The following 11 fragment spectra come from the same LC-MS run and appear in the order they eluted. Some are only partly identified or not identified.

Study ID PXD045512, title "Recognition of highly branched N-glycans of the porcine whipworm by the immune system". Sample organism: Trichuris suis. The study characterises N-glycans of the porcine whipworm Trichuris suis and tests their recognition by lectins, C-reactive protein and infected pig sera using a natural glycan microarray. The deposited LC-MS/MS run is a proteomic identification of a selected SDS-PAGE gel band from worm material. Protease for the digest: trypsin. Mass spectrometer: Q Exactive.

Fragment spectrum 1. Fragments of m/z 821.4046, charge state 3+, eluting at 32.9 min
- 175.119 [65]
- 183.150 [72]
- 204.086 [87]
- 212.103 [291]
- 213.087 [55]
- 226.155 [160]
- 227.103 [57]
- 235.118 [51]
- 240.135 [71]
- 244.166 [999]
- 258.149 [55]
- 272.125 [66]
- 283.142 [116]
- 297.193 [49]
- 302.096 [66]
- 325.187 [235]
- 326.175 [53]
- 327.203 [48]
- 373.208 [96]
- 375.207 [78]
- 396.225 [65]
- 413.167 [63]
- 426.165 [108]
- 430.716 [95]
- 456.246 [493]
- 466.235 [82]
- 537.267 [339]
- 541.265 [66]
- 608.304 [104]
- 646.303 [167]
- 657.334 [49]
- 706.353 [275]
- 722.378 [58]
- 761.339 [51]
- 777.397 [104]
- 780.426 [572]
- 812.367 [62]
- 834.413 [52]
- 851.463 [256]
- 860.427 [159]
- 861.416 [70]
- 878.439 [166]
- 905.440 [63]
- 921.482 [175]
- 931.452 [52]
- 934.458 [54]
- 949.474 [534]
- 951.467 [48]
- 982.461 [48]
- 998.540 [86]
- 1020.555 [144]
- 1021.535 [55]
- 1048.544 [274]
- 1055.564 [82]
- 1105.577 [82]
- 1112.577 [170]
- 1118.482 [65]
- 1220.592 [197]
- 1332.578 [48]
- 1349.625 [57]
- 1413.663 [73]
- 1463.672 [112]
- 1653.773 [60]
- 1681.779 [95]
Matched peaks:
m/z 244.166: y2 +PK
m/z 456.246: y4 +PD
m/z 780.426: y7 +PNI
m/z 851.463: y8 +A
m/z 998.540: y9 +F
m/z 1055.564: y10 +G
m/z 1112.577: y11 +G
m/z 1413.663: y14 +GDE
m/z 706.353: b6
m/z 777.397: b7 +A
m/z 878.439: b8 +T
m/z 949.474: b9 +A
m/z 1048.544: b10 +V
m/z 1105.577: b11 +G
m/z 1220.592: b12 +D
m/z 1349.625: b13 +E
m/z 1463.672: b15 +GG
m/z 1681.779: b17 +FA
m/z 226.155: y2-H2O
m/z 860.427: b8-H2O
m/z 861.416: b8-NH3
m/z 430.716: b8-H2O^2+
m/z 466.235: b9-H2O^2+
m/z 921.482: a9
m/z 1020.555: a10
m/z 212.103: int. PN
m/z 213.087: int. PD
m/z 272.125: int. VGD
m/z 283.142: int. APN
m/z 302.096: int. GDE
m/z 325.187: int. PNI
m/z 396.225: int. APNI
m/z 537.267: int. PNIPD
Peptide call: TRYGLDATAVGDEGGFAPNIPDPK isolated at M+1
Confidence in the match: confident
Lower-ranked matches: none close

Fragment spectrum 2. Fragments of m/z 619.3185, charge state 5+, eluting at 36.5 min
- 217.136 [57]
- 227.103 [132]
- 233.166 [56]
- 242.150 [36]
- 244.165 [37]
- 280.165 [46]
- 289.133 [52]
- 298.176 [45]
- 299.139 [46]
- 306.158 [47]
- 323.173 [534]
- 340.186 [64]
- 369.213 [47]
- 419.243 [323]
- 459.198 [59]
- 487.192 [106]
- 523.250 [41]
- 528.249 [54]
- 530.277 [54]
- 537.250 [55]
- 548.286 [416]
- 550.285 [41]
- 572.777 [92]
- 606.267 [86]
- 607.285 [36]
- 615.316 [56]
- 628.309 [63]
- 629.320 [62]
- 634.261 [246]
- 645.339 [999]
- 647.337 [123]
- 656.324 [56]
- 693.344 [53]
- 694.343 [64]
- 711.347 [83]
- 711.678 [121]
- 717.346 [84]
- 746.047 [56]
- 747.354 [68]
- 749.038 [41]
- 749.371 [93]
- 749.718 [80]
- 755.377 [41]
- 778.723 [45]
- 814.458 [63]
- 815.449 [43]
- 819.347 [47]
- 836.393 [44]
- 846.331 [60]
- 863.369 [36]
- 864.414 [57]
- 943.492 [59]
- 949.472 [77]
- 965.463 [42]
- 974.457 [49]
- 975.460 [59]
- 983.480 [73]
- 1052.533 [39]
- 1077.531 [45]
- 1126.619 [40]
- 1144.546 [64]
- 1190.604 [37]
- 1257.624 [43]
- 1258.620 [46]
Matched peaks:
m/z 306.158: y2 +MR
m/z 419.243: y3 +L
m/z 548.286: y4 +E
m/z 645.339: y5 +P
m/z 323.173: y5^2+
m/z 1126.619: y10
m/z 487.192: b4
m/z 634.261: b5 +F
m/z 846.331: b7 +PD
m/z 537.250: b9^2+ +KV
m/z 1144.546: b10 +A
m/z 572.777: b10^2+
m/z 1257.624: b11 +I
m/z 629.320: b11^2+
m/z 693.344: b12^2+ +Q
m/z 864.414: b15^2+ +LND
m/z 983.480: b17^2+ +TH
m/z 717.346: b19^3+ +PS
m/z 778.723: b21^3+ +LA
m/z 289.133: y2-NH3
m/z 530.277: y4-H2O
m/z 628.309: y5-NH3
m/z 528.249: b9-H2O^2+
m/z 974.457: b17-H2O^2+
m/z 459.198: a4
m/z 606.267: a5
m/z 227.103: int. PE
m/z 242.150: int. IQ
m/z 280.165: int. PSL-H2O
m/z 298.176: int. PSL
m/z 340.186: int. IPE
m/z 369.213: int. PSLA
m/z 1258.620: b11 M+1
Peptide call: SFDHFPDKVAIQLNDTHPSLAIPELMR isolated at M+1
Confidence in the match: probable
Lower-ranked matches: none close

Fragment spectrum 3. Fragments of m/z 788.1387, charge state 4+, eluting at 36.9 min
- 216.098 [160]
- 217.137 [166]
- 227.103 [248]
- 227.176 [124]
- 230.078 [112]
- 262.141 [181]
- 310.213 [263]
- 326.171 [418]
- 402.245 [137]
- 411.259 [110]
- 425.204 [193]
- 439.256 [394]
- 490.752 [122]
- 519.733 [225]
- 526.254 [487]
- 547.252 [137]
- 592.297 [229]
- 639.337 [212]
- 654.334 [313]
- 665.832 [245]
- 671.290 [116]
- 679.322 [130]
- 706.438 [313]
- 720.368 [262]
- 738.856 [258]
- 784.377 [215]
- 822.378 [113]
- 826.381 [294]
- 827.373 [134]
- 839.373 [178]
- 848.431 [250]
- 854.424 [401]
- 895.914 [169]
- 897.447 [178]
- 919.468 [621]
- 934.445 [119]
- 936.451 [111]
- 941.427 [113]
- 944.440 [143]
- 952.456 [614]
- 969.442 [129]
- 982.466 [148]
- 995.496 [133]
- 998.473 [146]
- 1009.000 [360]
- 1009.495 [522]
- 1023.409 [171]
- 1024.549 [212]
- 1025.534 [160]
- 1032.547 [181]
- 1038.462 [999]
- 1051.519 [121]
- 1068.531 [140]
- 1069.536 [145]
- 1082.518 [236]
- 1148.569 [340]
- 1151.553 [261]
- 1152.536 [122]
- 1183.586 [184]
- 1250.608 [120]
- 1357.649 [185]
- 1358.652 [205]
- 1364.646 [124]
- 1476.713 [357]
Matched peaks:
m/z 402.245: y3 +LNR
m/z 654.334: y5 +HD
m/z 826.381: y7 +GD
m/z 1038.462: y9 +PD
m/z 519.733: y9^2+
m/z 1151.553: y10 +L
m/z 1250.608: y11 +V
m/z 1476.713: y13 +PE
m/z 738.856: y13^2+
m/z 1023.409: b9
m/z 310.213: int. LVP
m/z 326.171: int. VEP
m/z 439.256: int. PIVE
Peptide call: YASIC[+57.0215]QQN[+0.9840]GLVPIVEPEVLPDGDHDLNR
Confidence in the match: possible
Lower-ranked matches: YASIC[+57.0215]QQNGLVPIVEPEVLPDGDHDLNR isolated at M+1, unlikely

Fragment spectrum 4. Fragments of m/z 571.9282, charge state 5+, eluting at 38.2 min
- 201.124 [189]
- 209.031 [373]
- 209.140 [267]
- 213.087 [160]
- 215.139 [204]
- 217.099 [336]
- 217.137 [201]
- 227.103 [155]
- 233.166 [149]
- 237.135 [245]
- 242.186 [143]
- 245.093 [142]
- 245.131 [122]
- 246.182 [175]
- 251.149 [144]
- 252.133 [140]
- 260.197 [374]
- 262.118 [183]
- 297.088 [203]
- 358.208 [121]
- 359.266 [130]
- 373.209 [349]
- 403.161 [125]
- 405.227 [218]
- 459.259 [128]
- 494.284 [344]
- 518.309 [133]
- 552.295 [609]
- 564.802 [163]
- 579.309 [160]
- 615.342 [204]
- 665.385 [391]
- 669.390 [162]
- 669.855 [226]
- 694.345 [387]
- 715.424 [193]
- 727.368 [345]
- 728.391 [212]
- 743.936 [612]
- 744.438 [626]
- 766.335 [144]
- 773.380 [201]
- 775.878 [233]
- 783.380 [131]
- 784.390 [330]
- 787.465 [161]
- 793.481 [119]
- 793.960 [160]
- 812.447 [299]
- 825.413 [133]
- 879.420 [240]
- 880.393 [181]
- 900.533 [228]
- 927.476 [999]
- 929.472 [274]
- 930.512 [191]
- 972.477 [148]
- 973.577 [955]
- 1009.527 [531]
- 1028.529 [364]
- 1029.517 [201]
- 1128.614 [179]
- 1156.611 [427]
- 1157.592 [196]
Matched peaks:
m/z 246.182: y2 +VK
m/z 359.266: y3 +I
m/z 973.577: y8
m/z 715.424: y13^2+
m/z 743.936: y14^2+ +G
m/z 793.481: y15^2+ +V
m/z 1009.527: b10
m/z 1156.611: b11 +F
m/z 1128.614: a11
m/z 744.438: y14^2+ M+1
Peptide call: ALAQKPDIDGFLVGGASLKPEFIQIVK isolated at M+1
Confidence in the match: probable
Lower-ranked matches: none close

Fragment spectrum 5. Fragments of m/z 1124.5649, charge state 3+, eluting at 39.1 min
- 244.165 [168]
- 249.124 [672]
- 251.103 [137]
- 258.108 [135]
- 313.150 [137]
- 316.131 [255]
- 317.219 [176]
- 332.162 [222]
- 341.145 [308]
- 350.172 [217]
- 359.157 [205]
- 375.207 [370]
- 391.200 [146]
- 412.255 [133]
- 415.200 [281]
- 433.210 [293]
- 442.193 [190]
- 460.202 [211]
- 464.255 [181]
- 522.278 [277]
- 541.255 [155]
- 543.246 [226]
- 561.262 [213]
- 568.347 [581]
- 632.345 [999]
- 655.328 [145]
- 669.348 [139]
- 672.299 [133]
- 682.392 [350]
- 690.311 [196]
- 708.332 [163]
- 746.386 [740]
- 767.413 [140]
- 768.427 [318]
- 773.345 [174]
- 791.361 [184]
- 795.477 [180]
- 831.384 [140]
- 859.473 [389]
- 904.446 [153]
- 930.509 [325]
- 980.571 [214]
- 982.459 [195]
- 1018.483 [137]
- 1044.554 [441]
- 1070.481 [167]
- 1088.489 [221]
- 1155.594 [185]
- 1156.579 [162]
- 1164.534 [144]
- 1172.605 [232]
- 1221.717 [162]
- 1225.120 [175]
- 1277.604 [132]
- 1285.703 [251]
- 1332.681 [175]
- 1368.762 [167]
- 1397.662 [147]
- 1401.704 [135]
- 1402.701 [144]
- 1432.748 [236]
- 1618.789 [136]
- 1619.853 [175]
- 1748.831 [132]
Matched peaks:
m/z 317.219: y3 +VAK
m/z 464.255: y4 +M[+15.9949]
m/z 632.345: y6 +PA
m/z 746.386: y7 +N
m/z 859.473: y8 +I
m/z 930.509: y9 +A
m/z 1044.554: y10 +N
m/z 1172.605: y11 +Q
m/z 1285.703: y12 +L
m/z 1225.120: y22^2+
m/z 249.124: b2 +TF
m/z 350.172: b3 +T
m/z 568.347: y6-CH4SO
m/z 682.392: y7-CH4SO
m/z 795.477: y8-CH4SO
m/z 1155.594: y11-NH3
m/z 1368.762: y13-CH4SO
m/z 332.162: b3-H2O
m/z 433.210: b4-H2O
m/z 561.262: b5-H2O
m/z 690.311: b6-H2O
m/z 791.361: b7-H2O
m/z 904.446: b8-H2O
m/z 258.108: int. QE
m/z 316.131: int. EW
m/z 341.145: int. TQE-H2O
m/z 359.157: int. TQE
m/z 415.200: int. PAM[+15.9949]V
m/z 460.202: int. TTQE
Peptide call: TFTTQETITNAESAKEWFLQNAINPAM[+15.9949]VAK isolated at M+1
Confidence in the match: probable
Lower-ranked matches: none close

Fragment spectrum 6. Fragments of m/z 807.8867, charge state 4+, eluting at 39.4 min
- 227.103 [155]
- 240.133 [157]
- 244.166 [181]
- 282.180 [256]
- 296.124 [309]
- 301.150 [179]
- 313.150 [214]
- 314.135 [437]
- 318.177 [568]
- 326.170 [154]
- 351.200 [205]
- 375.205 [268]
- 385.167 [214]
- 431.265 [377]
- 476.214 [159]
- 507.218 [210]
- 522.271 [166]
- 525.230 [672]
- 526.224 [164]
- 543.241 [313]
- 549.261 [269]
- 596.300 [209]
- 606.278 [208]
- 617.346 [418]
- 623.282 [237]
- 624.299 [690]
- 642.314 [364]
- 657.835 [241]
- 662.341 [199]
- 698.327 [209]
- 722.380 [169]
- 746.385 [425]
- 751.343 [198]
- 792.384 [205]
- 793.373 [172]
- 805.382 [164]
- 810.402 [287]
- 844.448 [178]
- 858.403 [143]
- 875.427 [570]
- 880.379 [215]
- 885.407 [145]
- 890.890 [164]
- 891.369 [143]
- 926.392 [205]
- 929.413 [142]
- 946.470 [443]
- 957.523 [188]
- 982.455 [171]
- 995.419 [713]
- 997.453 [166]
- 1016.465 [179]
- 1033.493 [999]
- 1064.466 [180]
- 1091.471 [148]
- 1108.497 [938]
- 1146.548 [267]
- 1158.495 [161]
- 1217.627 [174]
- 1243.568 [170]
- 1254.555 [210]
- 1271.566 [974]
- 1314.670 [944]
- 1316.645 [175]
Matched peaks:
m/z 318.177: y3 +NGK
m/z 431.265: y4 +L
m/z 617.346: y5 +W
m/z 746.385: y6 +E
m/z 875.427: y7 +E
m/z 946.470: y8 +A
m/z 1033.493: y9 +S
m/z 1217.627: y11 +AI
m/z 1314.670: y12 +P
m/z 657.835: y12^2+
m/z 476.214: b4
m/z 623.282: b5 +F
m/z 751.343: b6 +Q
m/z 880.379: b7 +E
m/z 995.419: b8 +D
m/z 1108.497: b9 +L
m/z 1271.566: b10 +Y
m/z 301.150: y3-NH3
m/z 858.403: y7-NH3
m/z 1016.465: y9-NH3
m/z 1091.471: b9-NH3
m/z 1254.555: b10-NH3
m/z 1243.568: a10
m/z 282.180: int. PAI
m/z 296.124: int. PDT-H2O
m/z 314.135: int. PDT
m/z 543.241: int. PDTAGT
Peptide call: KSEMFQEDLYPDTAGTVPAISAEEWLNGK isolated at M+2
Confidence in the match: confident
Lower-ranked matches: none close

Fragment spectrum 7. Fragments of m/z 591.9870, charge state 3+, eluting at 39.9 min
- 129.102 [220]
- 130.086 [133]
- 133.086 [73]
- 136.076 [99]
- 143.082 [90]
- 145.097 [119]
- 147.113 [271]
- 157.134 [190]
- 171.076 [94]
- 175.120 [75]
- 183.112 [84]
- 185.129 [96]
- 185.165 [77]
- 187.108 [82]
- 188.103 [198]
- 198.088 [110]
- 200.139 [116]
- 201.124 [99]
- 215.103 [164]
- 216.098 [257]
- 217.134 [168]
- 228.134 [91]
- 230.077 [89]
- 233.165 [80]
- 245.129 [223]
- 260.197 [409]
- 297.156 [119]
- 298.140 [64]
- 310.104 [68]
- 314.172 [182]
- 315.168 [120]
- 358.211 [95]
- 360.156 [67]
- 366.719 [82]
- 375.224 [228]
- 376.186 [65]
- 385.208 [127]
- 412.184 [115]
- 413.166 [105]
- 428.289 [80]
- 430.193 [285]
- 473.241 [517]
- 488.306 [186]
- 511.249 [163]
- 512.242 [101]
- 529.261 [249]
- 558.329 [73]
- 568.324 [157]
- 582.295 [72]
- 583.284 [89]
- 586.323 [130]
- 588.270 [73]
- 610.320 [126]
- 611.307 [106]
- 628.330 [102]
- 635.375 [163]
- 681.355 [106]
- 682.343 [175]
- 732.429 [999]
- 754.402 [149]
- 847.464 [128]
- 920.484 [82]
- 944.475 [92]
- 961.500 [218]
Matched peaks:
m/z 147.113: y1 +K
m/z 260.197: y2 +L
m/z 375.224: y3 +D
m/z 488.306: y4 +L
m/z 635.375: y5 +F
m/z 732.429: y6 +P
m/z 366.719: y6^2+
m/z 847.464: y7 +D
m/z 961.500: y8 +N
m/z 216.098: b2 +NT
m/z 315.168: b3 +V
m/z 430.193: b4 +D
m/z 529.261: b5 +V
m/z 628.330: b6 +V
m/z 129.102: y1-H2O
m/z 130.086: y1-NH3
m/z 944.475: y8-NH3
m/z 198.088: b2-H2O
m/z 297.156: b3-H2O
m/z 298.140: b3-NH3
m/z 412.184: b4-H2O
m/z 413.166: b4-NH3
m/z 511.249: b5-H2O
m/z 610.320: b6-H2O
m/z 611.307: b6-NH3
m/z 681.355: b7-H2O
m/z 682.343: b7-NH3
m/z 188.103: a2
m/z 157.134: int. AI-CO
m/z 183.112: int. TV-H2O
m/z 185.129: int. AI
m/z 187.108: int. VD-CO
m/z 200.139: int. IN-CO
m/z 201.124: int. TV
m/z 215.103: int. VD
m/z 217.134: int. PF-CO
m/z 228.134: int. IN
m/z 230.077: int. ND
m/z 245.129: int. PF
m/z 314.172: int. VDV
m/z 358.211: int. PFL
m/z 360.156: int. DPF
m/z 376.186: int. FLD
m/z 385.208: int. DVVA
m/z 473.241: int. DPFL
m/z 586.323: int. PFLDL
Peptide call: NTVDVVAINDPFLDLK isolated at M+1
Confidence in the match: confident
Lower-ranked matches: none close

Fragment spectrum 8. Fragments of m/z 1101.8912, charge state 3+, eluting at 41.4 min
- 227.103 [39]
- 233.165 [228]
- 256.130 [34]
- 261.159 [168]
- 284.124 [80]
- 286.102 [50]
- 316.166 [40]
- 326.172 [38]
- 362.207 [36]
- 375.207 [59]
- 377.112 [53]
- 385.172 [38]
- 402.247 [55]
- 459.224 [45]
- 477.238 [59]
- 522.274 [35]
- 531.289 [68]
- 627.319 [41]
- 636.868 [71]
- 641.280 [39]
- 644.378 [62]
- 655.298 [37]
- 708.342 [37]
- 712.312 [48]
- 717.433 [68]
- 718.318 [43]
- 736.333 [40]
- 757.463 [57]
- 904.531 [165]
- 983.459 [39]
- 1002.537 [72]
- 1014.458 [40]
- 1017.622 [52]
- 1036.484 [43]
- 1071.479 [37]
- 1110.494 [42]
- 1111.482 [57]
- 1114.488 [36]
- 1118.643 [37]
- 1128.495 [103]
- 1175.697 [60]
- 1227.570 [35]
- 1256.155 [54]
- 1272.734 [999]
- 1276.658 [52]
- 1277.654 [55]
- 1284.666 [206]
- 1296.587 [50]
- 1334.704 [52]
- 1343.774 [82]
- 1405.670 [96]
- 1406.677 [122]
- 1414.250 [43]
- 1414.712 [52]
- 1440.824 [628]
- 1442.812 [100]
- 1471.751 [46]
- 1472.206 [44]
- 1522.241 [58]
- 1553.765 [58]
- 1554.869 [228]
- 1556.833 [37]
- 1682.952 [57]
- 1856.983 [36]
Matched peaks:
m/z 402.247: y3 +NLR
m/z 531.289: y4 +E
m/z 644.378: y5 +L
m/z 757.463: y6 +L
m/z 904.531: y7 +F
m/z 1017.622: y8 +I
m/z 1118.643: y9 +T
m/z 1175.697: y10 +G
m/z 1272.734: y11 +P
m/z 636.868: y11^2+
m/z 1343.774: y12 +A
m/z 1440.824: y13 +P
m/z 1554.869: y14 +N
m/z 1682.952: y15 +K
m/z 1856.983: y16 +C[+71.0371]
m/z 1256.155: y22^2+
m/z 1284.666: y23^2+ +G
m/z 1471.751: y26^2+ +DC[+57.0215]V
m/z 1522.241: y27^2+ +T
m/z 261.159: b2 +FL
m/z 362.207: b3 +T
m/z 477.238: b4 +D
m/z 736.333: b6 +C[+57.0215]V
m/z 1405.670: y25-NH3^2+
m/z 459.224: b4-H2O
m/z 718.318: b6-H2O
m/z 233.165: a2
m/z 708.342: a6
m/z 227.103: int. PE
m/z 256.130: int. PGT
m/z 284.124: int. GPE
m/z 326.172: int. PEV
m/z 377.112: int. TDC[+57.0215]
m/z 655.298: int. PEVEEA
Peptide call: FLTDC[+57.0215]VGPEVEEAC[+71.0371]KNPAPGTIFLLENLR
Confidence in the match: likely
Lower-ranked matches: none close

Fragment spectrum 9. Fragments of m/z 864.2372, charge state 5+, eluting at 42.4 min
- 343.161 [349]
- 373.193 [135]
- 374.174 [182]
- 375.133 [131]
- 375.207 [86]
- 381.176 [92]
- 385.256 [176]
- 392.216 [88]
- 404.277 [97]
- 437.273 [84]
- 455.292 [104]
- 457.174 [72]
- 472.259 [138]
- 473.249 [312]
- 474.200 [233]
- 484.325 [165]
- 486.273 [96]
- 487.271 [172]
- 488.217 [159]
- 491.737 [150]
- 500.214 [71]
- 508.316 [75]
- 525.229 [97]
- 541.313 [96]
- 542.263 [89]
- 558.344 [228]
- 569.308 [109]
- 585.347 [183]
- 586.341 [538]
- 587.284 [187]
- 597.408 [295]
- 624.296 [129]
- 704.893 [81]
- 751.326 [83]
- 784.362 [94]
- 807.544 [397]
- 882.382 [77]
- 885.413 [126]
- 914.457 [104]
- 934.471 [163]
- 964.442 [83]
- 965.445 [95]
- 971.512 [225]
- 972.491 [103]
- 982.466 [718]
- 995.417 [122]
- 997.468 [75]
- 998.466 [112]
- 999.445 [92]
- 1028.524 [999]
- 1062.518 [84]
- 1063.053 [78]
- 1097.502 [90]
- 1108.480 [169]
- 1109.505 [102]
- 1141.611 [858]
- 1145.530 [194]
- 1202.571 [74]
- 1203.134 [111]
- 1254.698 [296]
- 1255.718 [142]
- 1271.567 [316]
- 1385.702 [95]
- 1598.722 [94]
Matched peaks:
m/z 385.256: y3 +PLR
m/z 484.325: y4 +V
m/z 597.408: y5 +L
m/z 807.544: y7 +PI
m/z 404.277: y7^2+
m/z 704.893: y13^2+
m/z 1203.134: y22^2+
m/z 995.417: b8
m/z 1271.567: b10 +LY
Peptide call: KSEMFQEDLYPDTAGTVPAISAEEWLN[+0.9840]GKDADPILVPLR
Confidence in the match: probable
Lower-ranked matches: none close

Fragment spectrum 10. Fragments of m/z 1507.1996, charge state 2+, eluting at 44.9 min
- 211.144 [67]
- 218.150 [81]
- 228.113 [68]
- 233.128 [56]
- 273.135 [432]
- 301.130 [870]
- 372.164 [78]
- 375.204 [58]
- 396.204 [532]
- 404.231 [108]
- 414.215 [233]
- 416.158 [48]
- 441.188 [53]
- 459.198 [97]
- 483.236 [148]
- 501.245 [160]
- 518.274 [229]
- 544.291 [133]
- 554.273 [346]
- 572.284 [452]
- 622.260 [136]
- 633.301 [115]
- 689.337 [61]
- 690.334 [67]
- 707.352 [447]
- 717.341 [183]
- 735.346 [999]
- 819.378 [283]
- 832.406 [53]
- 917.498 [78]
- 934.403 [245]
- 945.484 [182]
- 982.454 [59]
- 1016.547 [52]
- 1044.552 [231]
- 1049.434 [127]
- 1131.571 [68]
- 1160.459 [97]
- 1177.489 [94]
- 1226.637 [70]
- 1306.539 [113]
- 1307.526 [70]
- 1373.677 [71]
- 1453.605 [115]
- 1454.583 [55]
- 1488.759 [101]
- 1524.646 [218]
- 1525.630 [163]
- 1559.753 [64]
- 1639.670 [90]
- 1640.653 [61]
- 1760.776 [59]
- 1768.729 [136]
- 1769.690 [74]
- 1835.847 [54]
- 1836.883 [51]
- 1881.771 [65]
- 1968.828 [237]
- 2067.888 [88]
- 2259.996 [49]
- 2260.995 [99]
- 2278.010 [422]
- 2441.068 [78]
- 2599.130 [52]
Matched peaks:
m/z 218.150: y2 +AK
m/z 404.231: y3 +W
m/z 518.274: y4 +N
m/z 633.301: y5 +D
m/z 819.378: y6 +W
m/z 934.403: y7 +D
m/z 1049.434: y8 +D
m/z 1177.489: y9 +Q
m/z 1306.539: y10 +E
m/z 1453.605: y11 +F
m/z 1524.646: y12 +A
m/z 1639.670: y13 +D
m/z 1768.729: y14 +E
m/z 1881.771: y15 +I
m/z 1968.828: y16 +S
m/z 2067.888: y17 +V
m/z 2278.010: y19 +PI
m/z 2441.068: y20 +Y
m/z 2599.130: y22 +SA
m/z 301.130: b2 +HY
m/z 414.215: b3 +L
m/z 501.245: b4 +S
m/z 572.284: b5 +A
m/z 735.346: b6 +Y
m/z 832.406: b7 +P
m/z 945.484: b8 +I
m/z 1044.552: b9 +V
m/z 1131.571: b10 +S
m/z 1488.759: b13 +IED
m/z 1559.753: b14 +A
m/z 1160.459: y9-NH3
m/z 2259.996: y19-H2O
m/z 2260.995: y19-NH3
m/z 396.204: b3-H2O
m/z 483.236: b4-H2O
m/z 554.273: b5-H2O
m/z 717.341: b6-H2O
m/z 273.135: a2
m/z 544.291: a5
m/z 707.352: a6
m/z 211.144: int. PI
m/z 372.164: int. NWA
m/z 416.158: int. WDN
Peptide call: HYLSAYPIVSIEDAFEQDDWDNWAK isolated at M+1
Confidence in the match: confident
Lower-ranked matches: none close

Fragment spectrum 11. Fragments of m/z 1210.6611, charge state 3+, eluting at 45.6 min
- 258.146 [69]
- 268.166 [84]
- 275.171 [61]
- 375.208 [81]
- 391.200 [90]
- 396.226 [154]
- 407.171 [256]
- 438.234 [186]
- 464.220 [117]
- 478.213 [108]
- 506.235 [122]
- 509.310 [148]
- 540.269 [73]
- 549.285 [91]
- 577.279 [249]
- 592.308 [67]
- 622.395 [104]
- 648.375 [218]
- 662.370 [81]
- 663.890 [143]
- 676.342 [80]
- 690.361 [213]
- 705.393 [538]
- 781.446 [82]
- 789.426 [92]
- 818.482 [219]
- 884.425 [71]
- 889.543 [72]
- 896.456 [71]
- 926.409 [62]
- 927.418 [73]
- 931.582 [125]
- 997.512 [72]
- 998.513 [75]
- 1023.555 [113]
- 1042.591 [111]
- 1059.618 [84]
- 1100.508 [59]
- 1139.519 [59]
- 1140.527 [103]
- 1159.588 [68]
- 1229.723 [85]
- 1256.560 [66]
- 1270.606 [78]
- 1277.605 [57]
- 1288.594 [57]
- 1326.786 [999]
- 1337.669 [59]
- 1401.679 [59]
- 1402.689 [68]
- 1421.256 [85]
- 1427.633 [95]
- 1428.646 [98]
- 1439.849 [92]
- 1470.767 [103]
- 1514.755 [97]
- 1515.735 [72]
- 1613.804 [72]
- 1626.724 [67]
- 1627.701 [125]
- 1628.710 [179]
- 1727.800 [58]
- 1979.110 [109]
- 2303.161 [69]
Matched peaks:
m/z 275.171: y2 +QK
m/z 438.234: y3 +Y
m/z 648.375: y5 +PI
m/z 705.393: y6 +G
m/z 818.482: y7 +L
m/z 1059.618: y9 +QL
m/z 1229.723: y11 +GL
m/z 1326.786: y12 +P
m/z 663.890: y12^2+
m/z 1439.849: y13 +L
m/z 1979.110: y18
m/z 407.171: b3 +GWY
m/z 506.235: b4 +V
m/z 577.279: b5 +A
m/z 690.361: b6 +I
m/z 789.426: b7 +V
m/z 2303.161: b21
m/z 258.146: y2-NH3
m/z 1042.591: y9-NH3
m/z 549.285: a5
m/z 268.166: int. LPG
m/z 396.226: int. PGLQ
m/z 509.310: int. PGLQL
m/z 540.269: int. PEAEL
m/z 622.395: int. PGLQLL
Peptide call: GWYVAIVSTTVETDKPEAELLPGLQLLGPIYQK isolated at M+1
Confidence in the match: probable
Lower-ranked matches: none close